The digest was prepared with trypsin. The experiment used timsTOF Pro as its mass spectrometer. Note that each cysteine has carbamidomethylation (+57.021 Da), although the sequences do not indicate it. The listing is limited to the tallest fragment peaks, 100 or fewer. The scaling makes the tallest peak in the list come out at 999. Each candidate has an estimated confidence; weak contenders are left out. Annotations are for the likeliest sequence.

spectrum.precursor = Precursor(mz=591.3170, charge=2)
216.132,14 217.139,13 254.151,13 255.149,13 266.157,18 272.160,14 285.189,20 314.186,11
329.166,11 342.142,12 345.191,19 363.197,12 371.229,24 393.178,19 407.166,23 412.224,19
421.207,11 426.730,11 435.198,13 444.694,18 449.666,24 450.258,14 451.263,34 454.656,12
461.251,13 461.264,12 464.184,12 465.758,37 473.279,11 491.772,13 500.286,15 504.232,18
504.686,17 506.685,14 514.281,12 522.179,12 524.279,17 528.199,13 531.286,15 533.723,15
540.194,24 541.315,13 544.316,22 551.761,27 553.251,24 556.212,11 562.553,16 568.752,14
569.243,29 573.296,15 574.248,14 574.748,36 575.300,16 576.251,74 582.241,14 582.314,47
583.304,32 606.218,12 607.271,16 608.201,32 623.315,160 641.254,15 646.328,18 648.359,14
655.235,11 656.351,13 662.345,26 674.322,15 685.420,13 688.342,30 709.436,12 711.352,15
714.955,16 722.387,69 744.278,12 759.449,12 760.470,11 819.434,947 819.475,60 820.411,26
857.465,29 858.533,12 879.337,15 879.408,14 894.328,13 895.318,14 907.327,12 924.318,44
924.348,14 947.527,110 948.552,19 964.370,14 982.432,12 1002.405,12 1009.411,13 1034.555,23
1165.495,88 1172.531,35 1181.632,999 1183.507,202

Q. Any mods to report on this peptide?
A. None to report.

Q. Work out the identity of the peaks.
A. {"y3": 451.263, "y5": 623.315, "y6": 722.387, "y7": 819.434, "y8": 947.527, "y9": 1034.555, "b3": 363.197, "y8-NH3²⁺": 465.758, "b3-H2O": 345.191, "b5-H2O": 541.315, "precursor-H2O²⁺": 582.314, "precursor": 1181.632, "internal PVG": 254.151}

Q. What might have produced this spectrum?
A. FSKPVGDYIR [99%]

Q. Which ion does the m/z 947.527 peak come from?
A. mz=947.527; ion=y8; description=the last 8 residues (KPVGDYIR), charge 1+

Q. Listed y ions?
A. y3, y5, y6, y7, y8 and y9.